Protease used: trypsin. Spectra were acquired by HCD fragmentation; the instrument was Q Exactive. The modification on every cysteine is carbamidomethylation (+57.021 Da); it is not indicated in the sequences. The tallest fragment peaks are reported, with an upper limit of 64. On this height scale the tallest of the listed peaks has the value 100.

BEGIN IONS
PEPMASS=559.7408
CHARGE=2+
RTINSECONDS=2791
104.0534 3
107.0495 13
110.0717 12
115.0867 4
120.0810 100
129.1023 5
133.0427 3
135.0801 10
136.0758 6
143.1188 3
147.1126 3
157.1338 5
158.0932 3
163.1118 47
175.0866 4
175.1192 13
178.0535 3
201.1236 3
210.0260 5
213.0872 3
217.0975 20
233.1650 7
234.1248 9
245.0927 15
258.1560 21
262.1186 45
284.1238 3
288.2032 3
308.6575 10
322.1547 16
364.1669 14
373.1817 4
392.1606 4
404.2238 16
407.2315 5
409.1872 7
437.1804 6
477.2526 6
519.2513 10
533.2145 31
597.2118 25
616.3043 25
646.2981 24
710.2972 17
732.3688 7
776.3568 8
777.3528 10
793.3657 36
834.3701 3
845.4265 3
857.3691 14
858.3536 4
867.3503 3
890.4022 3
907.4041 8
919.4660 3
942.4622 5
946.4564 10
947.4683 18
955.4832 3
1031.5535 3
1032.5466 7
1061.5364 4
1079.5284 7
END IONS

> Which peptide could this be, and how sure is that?
FNFLCDM(ox)R, probability 99%

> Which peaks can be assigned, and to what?
104.05 [Imm-M] | 120.08 [Imm-F] | 133.04 [Imm-C(cam)] | 158.09 [y1-NH3] | 175.12 [y1] | 234.12 [a2] | 245.09 [b2-NH3] | 258.16 [y2-CH4SO] | 262.12 [b2] | 322.15 [y2] | 373.18 [y3-CH4SO] | 392.16 [b3-NH3] | 409.19 [b3] | 437.18 [y3] | 533.21 [y4-CH4SO] | 597.21 [y4] | 646.30 [y5-CH4SO] | 710.30 [y5] | 793.37 [y6-CH4SO] | 857.37 [y6] | 907.40 [y7-CH4SO]

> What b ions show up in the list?
b2 and b3.

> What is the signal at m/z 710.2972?
Ion: y5. m/z: 710.2972. Corresponds to the last 5 residues (LCDMR), charge 1+.